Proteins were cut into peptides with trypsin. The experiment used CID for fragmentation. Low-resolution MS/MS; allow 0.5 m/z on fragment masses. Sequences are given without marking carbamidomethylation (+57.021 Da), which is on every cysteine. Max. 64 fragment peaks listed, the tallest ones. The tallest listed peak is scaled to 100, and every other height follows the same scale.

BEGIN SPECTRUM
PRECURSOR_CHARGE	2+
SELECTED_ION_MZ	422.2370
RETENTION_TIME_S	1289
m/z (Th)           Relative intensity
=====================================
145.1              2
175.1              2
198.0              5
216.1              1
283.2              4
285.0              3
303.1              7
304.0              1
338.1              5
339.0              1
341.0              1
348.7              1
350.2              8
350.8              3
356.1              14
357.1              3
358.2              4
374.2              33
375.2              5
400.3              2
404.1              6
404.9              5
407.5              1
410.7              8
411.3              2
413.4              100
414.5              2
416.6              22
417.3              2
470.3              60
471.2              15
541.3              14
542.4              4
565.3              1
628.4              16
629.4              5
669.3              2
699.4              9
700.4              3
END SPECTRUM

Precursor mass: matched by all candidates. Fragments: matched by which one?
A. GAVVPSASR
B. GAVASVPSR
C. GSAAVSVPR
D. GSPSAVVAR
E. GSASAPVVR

Candidate E. The counts of b and y ions that match are 3 for A, 3 for B, 7 for C, 6 for D and 11 for E.

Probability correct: 99%
Annotated peaks:
precursor-H2O++	413.4
y4	470.3
b5	374.2
y6	628.4
b6	471.2
b5-H2O	356.1
y5	541.3
y7	699.4
y7++	350.2
b4	303.1
y6 iso1	629.4
b3-H2O	198.0
b5 iso1	375.2
y7 iso1	700.4
b5-H2O iso1	357.1
b2	145.1
y1	175.1
b3	216.1